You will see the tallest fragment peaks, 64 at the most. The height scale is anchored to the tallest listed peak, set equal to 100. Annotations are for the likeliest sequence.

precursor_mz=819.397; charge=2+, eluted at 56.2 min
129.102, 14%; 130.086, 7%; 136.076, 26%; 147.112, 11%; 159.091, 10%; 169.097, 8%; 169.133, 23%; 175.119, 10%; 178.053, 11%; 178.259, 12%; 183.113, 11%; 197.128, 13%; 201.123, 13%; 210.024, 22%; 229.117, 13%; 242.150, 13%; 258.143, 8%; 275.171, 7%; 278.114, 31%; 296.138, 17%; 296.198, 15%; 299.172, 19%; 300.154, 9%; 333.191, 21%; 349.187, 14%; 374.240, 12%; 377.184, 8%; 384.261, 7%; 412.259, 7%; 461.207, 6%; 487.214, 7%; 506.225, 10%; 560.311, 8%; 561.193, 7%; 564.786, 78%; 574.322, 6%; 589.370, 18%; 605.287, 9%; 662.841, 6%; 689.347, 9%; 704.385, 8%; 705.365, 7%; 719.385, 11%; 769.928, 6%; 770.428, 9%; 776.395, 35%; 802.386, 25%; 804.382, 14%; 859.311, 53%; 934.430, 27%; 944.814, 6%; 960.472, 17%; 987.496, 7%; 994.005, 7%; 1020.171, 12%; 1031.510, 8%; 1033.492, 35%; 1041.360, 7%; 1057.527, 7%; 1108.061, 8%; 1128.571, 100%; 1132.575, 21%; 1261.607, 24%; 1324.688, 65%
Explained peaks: y9 at 1033.492, b3 at 278.114, y8 at 934.430, imm. Y at 136.076, y7-H2O at 802.386, y11 at 1261.607, y10 at 1132.575, y1-H2O at 129.102, a4 at 349.187, y3 at 374.240, y1 at 147.112, b5 at 506.225, int. AEV at 300.154, y6 at 689.347, b6 at 605.287, y2-NH3 at 258.143, b4 at 377.184, y2 at 275.171, y1-NH3 at 130.086, y5 at 574.322
Top hit: GGYVEVVNMDAEVQK
Est. probability: 99%
Theoretical neutral mass: 1636.7767 Da
Cleavages seen: 10 of 14
Protein match: Alanine aminotransferase 1 (Gpt, Q8QZR5)
Location: 324-338
Precursor neutral mass: 1636.779 Da
Residues the ladder does not order: G1-Y3, N8-M9, A11-E12

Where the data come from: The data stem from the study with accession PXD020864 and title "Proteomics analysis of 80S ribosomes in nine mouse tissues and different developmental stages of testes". Species: Mus musculus. The study profiles the protein composition of 80S monosomes purified from nine adult mouse tissues to look for tissue-specific ribosome heterogeneity. It also profiles testes at 1, 2, 3 and 4 weeks after birth to follow ribosome composition during testis development. Sample conditions: material: liver; time: adult; extract: 80S ribosome (monosome) proteins. Proteolysis was carried out with trypsin. Tandem mass spectra were obtained on Orbitrap Fusion Lumos by means of HCD fragmentation.